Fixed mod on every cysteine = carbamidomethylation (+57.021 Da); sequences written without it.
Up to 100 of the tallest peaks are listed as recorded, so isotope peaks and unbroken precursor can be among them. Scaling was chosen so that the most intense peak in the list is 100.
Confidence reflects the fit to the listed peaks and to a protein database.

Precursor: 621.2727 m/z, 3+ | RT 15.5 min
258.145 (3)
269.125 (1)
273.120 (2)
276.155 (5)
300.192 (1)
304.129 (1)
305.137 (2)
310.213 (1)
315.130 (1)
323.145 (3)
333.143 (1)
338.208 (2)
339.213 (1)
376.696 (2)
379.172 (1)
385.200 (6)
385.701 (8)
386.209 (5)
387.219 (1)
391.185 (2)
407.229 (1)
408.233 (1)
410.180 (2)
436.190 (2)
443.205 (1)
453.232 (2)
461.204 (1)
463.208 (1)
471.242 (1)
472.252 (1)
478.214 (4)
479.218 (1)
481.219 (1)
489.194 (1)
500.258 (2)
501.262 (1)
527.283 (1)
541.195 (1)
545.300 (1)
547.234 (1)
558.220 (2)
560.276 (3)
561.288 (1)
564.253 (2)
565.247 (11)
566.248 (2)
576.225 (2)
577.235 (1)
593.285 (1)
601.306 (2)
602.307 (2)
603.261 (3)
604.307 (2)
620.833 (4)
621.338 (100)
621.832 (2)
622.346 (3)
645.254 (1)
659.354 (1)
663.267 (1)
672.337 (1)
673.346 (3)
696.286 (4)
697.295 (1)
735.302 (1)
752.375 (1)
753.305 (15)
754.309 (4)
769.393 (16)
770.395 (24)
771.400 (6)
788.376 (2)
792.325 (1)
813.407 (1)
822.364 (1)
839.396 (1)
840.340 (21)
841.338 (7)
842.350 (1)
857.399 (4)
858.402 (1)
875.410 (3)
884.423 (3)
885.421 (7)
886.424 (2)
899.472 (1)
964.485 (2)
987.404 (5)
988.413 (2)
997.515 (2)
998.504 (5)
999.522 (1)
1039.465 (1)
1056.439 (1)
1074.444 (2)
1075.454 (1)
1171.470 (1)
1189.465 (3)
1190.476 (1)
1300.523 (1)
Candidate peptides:
#1 LVSSGTQDSFSGMSSDEK [secure, 99%]
Molecular formula: C75H120N20O33S
Monoisotopic mass: 1860.8047 Da
Precursor error: -4.5 ppm
Explained intensity: 31%
Bonds covered: 13 of 17
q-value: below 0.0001
Observed mass: 1860.796 Da
Identified fragments: y_2-H2O+ (258.15), y_2+ (276.16), b_3+ (300.19), internal SSGT (333.14), b_4+ (387.22), y_3+ (391.19), y_4+ (478.21), y_4+ iso1 (479.22), b_6-H2O+ (527.28), b_6+ (545.30), y_5-H2O+ (547.23), y_5+ (565.25), y_5+ iso1 (566.25), b_7+ (673.35), y_6+ (696.29), y_6+ iso1 (697.30), y_7-H2O+ (735.30), y_7+ (753.31), y_7+ iso1 (754.31), b_8+ (788.38), y_8+ (840.34), y_8+ iso1 (841.34), b_9-H2O+ (857.40), b_9-H2O+ iso1 (858.40), b_9+ (875.41), y_9+ (987.40), y_9+ iso1 (988.41), y_10-H2O+ (1056.44), y_10+ (1074.44), y_10+ iso1 (1075.45), y_11-H2O+ (1171.47), y_11+ (1189.47), y_11+ iso1 (1190.48)
Apparently also in the isolation window: ELLDPATNPNR [z=2] - b_4+ (471.24), y_4+ (500.26), y_5+ (601.31), y_6+ (672.34), y_7+ (769.39), y_8+ (884.42)

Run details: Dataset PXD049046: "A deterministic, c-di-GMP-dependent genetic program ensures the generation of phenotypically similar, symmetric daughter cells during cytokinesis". The biological source of the sample is Myxococcus xanthus. Conditions of this sample: material: cells; treatment: biotin 100 µM and cephalexin 35 µg/ml; time: 4 h; medium: 1% CTT liquid medium; extract: streptavidin enrichment of biotinylated proteins, on-bead tryptic digest. The sample was digested using trypsin. Setup: Orbitrap Exploris 480, HCD.